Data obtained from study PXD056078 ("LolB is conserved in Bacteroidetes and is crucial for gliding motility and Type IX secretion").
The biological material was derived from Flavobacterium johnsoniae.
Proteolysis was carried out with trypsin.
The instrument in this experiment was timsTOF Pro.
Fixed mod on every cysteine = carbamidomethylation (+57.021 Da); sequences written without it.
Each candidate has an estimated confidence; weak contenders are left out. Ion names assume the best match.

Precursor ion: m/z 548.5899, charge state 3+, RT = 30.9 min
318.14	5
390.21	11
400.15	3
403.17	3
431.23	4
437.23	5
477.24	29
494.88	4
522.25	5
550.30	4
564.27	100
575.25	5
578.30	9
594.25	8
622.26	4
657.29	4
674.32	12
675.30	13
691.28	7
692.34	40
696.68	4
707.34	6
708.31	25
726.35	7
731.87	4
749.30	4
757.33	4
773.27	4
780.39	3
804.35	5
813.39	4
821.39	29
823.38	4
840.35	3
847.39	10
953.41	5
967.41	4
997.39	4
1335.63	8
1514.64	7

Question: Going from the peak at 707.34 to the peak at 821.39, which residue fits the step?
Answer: The interval measures 114.05 and matches asparagine (N), residue mass 114.04.

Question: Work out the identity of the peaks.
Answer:
  390.21 y3
  431.23 b4
  477.24 y4
  550.30 a5
  564.27 y5
  578.30 b5
  674.32 y6-H2O
  692.34 y6
  707.34 b6
  708.31 y12-H2O++
  757.33 y13-NH3++
  804.35 b7-NH3
  821.39 b7
  823.38 y7

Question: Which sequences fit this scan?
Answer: IPYGFENMQSSSQR, high, 99%

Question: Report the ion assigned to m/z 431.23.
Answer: The ion observed at m/z 431.23 is b4. It represents the first 4 residues (IPYG), charge 1+.

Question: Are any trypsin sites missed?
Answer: No.

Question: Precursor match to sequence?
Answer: Theoretical m/z = 548.5876, thus error = +4.2 ppm.